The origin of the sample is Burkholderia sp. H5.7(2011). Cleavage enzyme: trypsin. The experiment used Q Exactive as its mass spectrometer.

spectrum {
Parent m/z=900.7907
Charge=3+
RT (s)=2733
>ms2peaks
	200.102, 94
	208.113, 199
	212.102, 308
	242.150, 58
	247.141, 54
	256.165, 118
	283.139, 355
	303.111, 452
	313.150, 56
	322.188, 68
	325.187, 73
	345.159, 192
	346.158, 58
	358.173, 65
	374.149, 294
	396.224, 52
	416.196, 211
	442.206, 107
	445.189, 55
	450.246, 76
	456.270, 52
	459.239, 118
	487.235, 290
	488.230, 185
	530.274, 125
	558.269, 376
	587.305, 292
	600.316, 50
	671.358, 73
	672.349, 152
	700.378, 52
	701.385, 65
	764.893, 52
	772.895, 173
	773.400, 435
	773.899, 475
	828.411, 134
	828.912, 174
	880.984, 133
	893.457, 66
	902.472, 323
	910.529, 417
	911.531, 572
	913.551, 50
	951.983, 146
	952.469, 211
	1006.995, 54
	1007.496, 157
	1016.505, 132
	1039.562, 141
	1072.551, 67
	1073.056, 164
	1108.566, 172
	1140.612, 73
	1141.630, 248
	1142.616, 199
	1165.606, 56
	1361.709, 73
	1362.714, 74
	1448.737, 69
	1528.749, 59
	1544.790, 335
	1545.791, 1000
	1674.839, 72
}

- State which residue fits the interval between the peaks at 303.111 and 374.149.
  Observed 71.038, residue mass 71.037, matched to alanine (A).

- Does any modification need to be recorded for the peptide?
  Yes (carbamidomethylation on C3).

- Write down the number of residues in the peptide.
  A total of 25 residues.

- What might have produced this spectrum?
  AAC[Carbamidomethyl]ALALQGTAQPSGYTEPLLHQFR 0.99

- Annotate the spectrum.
  322.188 is y2; 450.246 is y3; 587.305 is y4; 700.378 is y5; 910.529 is y7; 1039.562 is y8; 1140.612 is y9; 1544.790 is y13; 772.895 is y13^2+; 303.111 is b3; 374.149 is b4; 487.235 is b5; 558.269 is b6; 671.358 is b7; 672.349 is y11-NH3^2+; 828.411 is y14-NH3^2+; 1006.995 is y18-NH3^2+; 459.239 is a5; 530.274 is a6; 256.165 is int ALA; 313.150 is int QPS; 345.159 is int C[Carbamidomethyl]AL; 358.173 is int QGTA; 416.196 is int AC[Carbamidomethyl]AL; 828.912 is y14-NH3^2+ isotope

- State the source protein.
  Malate synthase G (glcB, A0A102LK76, Burkholderia ubonensis), residues 690 to 714.

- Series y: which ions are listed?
  y2, y3, y4, y5, y7, y8, y9 and y13.

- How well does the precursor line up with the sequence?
  Error in ppm: +0.5 (calculated m/z 900.7903).

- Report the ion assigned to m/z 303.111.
  At m/z 303.111 the ion is b3, which denotes the first 3 residues (AAC), charge 1+.